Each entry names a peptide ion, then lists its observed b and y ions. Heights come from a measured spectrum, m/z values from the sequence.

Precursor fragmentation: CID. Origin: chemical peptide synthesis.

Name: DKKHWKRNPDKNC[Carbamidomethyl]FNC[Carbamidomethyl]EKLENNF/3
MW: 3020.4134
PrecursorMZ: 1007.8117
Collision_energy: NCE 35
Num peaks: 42
372.224 6 b3
394.172 6 y3
509.283 4 b4
547.304 6 b8++
595.831 22 b9++
636.299 6 y5
653.344 63 b10++
695.362 6 b5
717.392 22 b11++
764.394 26 y6
774.413 14 b12++
823.457 16 b6
854.428 12 b13++
858.877 75 y13++
893.436 8 y7
916.391 14 y14++
927.963 26 b14++
964.917 27 y15++
979.558 14 b7
984.984 29 b15++
1021.938 4 y16++
1053.467 10 y8
1064.999 14 b16++
1093.601 14 b8
1099.989 29 y17++
1129.521 67 b17++
1164.036 24 y18++
1167.510 18 y9
1190.654 6 b9
1193.568 65 b18++
1250.110 51 b19++
1257.076 61 y19++
1305.681 71 b10
1314.578 90 y10
1325.606 100 y20++
1371.653 22 b21++
1389.653 12 y21++
1433.776 4 b11
1474.609 6 y11
1588.652 12 y12
1716.747 26 y13
1928.827 2 y15

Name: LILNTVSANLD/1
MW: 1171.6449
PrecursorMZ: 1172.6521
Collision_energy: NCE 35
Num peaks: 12
519.241 2 y5
555.350 1 b5
618.309 4 y6
654.419 11 b6
719.357 2 y7
741.451 4 b7
812.488 7 b8
833.400 8 y8
926.531 17 b9
946.484 11 y9
1039.615 100 b10
1059.568 3 y10

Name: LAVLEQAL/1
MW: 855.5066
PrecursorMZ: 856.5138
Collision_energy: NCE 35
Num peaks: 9
331.198 2 y3
397.281 2 b4
460.240 2 y4
526.324 8 b5
573.324 8 y5
654.382 29 b6
672.393 6 y6
725.419 100 b7
743.430 7 y7

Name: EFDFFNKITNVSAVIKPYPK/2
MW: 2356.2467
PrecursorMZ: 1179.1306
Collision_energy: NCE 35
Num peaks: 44
392.145 3 b3
407.229 5 y3
504.282 52 y4
539.214 6 b4
551.337 2 y10++
628.801 2 b10++
632.377 41 y5
686.282 7 b5
721.851 2 b12++
745.461 24 y6
757.370 2 b13++
779.472 8 y14++
800.325 8 b6
806.904 3 b14++
836.493 12 y15++
844.529 20 y7
863.446 3 b15++
910.027 20 y16++
915.566 16 y8
927.493 5 b16++
928.420 10 b7
976.020 13 b17++
983.562 78 y17++
1002.598 59 y9
1041.075 14 y18++
1041.504 63 b8
1057.552 7 b18++
1101.667 18 y10
1106.078 13 b19++
1114.609 34 y19++
1142.552 26 b9
1215.710 27 y11
1256.595 7 b10
1316.757 100 y12
1355.663 17 b11
1429.841 63 y13
1442.695 7 b12
1513.732 11 b13
1557.936 14 y14
1612.801 13 b14
1671.979 18 y15
1725.885 29 b15
1819.048 4 y16
1853.980 35 b16

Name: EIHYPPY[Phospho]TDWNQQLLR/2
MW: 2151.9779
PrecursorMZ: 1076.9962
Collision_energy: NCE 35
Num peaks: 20
380.193 7 b3
529.346 1 y4
543.256 12 b4
598.737 1 b9++
657.404 2 y5
757.345 2 y11++
771.447 2 y6
805.872 16 y12++
887.403 12 y13++
933.398 1 b14++
955.933 10 y14++
957.526 22 y7
1012.475 13 y15++
1173.601 3 y9
1196.466 3 b9
1416.631 1 y10
1496.588 1 b11
1513.683 7 y11
1610.736 100 y12
1773.800 6 y13

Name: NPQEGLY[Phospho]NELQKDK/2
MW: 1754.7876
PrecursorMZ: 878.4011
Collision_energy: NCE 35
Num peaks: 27
262.140 5 y2
340.162 6 b3
390.235 9 y3
469.204 15 b4
518.293 13 y4
526.226 5 b5
559.250 3 y8++
615.792 5 y9++
631.377 15 y5
639.310 14 b6
644.303 6 y10++
708.824 11 y11++
747.835 5 b12++
760.420 6 y6
772.853 40 y12++
805.348 28 b13++
821.380 100 y13++
996.382 4 b8
1117.493 33 y8
1125.425 9 b9
1230.577 13 y9
1238.509 12 b10
1287.598 62 y10
1366.568 12 b11
1416.641 27 y11
1494.662 7 b12
1609.689 6 b13